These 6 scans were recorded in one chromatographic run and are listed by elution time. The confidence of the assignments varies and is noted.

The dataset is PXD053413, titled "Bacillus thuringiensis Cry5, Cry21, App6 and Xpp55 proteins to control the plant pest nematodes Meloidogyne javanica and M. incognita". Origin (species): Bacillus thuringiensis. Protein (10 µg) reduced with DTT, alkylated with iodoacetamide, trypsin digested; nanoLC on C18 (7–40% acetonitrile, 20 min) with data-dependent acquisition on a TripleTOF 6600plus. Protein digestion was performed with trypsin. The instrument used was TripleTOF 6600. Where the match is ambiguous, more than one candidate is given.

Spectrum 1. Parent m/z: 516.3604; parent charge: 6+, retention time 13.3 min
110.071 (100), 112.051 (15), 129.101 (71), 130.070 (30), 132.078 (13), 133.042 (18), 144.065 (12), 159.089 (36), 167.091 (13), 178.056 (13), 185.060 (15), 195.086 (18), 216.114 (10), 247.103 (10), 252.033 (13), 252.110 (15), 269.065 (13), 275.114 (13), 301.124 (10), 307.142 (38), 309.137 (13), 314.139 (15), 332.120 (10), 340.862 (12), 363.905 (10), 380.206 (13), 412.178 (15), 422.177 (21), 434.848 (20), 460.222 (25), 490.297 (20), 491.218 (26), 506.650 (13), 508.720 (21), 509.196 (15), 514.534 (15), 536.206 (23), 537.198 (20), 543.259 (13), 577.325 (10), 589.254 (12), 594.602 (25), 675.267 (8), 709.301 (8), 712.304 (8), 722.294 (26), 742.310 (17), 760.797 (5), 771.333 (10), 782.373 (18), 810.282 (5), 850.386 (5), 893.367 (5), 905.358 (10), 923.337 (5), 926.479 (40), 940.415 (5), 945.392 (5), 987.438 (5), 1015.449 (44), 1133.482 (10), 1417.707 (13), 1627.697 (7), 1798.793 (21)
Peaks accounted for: no ion series assigned
Best hit: not identified

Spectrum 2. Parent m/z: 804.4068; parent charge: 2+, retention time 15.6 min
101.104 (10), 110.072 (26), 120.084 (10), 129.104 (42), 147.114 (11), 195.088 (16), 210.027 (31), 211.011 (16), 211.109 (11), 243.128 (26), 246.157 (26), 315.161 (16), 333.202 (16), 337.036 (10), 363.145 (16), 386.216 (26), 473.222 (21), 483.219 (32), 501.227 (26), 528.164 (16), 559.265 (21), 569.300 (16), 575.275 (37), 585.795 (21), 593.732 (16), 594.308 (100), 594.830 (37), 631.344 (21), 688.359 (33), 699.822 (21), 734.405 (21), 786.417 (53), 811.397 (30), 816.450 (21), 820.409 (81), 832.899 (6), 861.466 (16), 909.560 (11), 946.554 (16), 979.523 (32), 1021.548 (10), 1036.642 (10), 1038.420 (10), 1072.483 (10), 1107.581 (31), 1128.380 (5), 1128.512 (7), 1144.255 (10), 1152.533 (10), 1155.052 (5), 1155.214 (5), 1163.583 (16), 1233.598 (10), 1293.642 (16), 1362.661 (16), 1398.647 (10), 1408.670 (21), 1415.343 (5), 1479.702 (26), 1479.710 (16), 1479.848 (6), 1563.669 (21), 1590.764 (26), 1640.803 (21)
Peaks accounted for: y2 = 246.157, y5 = 575.275, y6 = 688.359, y7 = 816.450, y8 = 979.523, y9 = 1107.581, y11 = 1293.642, y12 = 1408.670, y13 = 1479.710, b3 = 315.161, b5 = 501.227, b11 = 1233.598, b12 = 1362.661, b5-H2O = 483.219
Best hit: KADADQYKIEAEAR (almost certain)
Molecular formula: C68H110N20O25
Precursor error: +2.5 ppm
Intensity explained: 25%
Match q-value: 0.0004

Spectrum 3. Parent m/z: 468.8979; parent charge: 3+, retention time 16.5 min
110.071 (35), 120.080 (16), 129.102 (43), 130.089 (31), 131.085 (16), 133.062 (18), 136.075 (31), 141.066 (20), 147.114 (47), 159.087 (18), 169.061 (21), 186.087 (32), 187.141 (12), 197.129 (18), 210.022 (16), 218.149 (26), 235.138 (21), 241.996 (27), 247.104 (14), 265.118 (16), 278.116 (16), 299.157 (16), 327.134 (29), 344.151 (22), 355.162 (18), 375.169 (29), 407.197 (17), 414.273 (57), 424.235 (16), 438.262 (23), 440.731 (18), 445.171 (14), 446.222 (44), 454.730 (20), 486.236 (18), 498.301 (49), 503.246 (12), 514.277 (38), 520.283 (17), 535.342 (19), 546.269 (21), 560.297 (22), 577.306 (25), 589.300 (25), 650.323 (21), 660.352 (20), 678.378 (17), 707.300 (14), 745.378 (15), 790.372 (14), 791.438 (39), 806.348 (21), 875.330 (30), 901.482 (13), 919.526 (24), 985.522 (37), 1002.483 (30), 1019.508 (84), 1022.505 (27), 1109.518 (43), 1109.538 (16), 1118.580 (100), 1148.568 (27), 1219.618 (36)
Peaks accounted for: y1 = 147.114, y2 = 218.149, y4 = 414.273, y7 = 791.438, y9 = 985.522, y10 = 1148.568, y11 = 1219.618, b2 = 186.087, y1-H2O = 129.102, b2-NH3 = 169.061, b8-NH3 = 875.330, imm H = 110.071, imm Y = 136.075
Best hit: ANAYGHDYVPVAK (highly likely)
Molecular formula: C64H93N17O19
Precursor error: -8.2 ppm
Intensity explained: 27%
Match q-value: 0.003

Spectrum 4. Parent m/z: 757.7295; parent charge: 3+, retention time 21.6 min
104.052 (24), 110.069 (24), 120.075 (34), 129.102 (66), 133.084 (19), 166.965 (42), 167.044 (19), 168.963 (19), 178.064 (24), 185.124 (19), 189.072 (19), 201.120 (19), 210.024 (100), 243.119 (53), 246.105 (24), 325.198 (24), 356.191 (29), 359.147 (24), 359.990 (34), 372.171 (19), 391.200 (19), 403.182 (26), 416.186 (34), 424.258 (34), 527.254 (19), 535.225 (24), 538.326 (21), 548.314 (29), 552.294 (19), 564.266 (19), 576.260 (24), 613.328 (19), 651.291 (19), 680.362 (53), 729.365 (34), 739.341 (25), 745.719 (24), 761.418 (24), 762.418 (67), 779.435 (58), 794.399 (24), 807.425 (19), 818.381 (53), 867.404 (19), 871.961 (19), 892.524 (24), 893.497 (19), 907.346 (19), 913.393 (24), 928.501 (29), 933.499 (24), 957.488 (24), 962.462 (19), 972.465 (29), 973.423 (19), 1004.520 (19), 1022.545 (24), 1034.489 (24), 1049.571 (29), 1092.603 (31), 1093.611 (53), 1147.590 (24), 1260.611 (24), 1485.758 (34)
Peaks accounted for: y5 = 576.260, y7 = 818.381, y11 = 1260.611, y13 = 1485.758, y14 2+ = 807.425, y15 2+ = 871.961, y16 2+ = 928.501, y18 2+ = 1049.571, b3 = 416.186, y1-H2O = 129.102, y2-NH3 = 201.120, imm M = 104.052
Best hit: (ac)-MIEIEKPKIETVELNEDAK (highly likely)
Molecular formula: C99H167N23O35S
Precursor error: -2.2 ppm
Intensity explained: 20%
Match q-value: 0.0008
Protein's organism: Bacillus thuringiensis

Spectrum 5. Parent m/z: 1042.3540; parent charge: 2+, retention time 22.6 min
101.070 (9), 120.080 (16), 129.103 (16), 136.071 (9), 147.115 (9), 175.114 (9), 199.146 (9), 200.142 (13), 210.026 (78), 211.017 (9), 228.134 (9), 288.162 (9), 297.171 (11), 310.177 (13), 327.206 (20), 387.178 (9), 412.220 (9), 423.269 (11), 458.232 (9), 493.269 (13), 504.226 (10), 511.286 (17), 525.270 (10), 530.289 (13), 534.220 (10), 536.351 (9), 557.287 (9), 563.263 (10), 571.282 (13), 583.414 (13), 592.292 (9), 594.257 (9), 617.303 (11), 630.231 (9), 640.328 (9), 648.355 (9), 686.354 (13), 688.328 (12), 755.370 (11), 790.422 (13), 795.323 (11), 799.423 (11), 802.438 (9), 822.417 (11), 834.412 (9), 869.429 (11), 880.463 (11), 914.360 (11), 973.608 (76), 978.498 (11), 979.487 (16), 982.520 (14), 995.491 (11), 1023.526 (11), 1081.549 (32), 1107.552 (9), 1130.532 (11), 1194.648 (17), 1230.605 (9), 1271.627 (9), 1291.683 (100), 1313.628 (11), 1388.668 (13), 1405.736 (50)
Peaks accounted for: no ion series assigned
Best hit: no reliable match

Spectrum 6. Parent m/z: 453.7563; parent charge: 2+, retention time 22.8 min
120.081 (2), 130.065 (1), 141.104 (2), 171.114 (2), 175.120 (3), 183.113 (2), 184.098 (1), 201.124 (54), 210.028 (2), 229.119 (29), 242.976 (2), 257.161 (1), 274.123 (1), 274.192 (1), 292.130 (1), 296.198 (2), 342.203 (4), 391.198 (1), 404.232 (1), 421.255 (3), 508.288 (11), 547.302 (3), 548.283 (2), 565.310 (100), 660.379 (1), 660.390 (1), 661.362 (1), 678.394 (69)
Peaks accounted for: y1 = 175.120, y2 = 274.192, y3 = 421.255, y4 = 508.288, y5 = 565.310, y6 = 678.394, b2 = 229.119, b3 = 342.203, y2-NH3 = 257.161, y3-NH3 = 404.232, y5-H2O = 547.302, y5-NH3 = 548.283, y6-H2O = 660.379, y6-NH3 = 661.362, a2 = 201.124, int. IG = 171.114, int. GSF = 292.130, int. GSFV = 391.198, imm F = 120.081
Best hit: DLIGSFVR (almost certain)
Molecular formula: C41H67N11O12
Precursor error: +1.1 ppm
Intensity explained: 95%
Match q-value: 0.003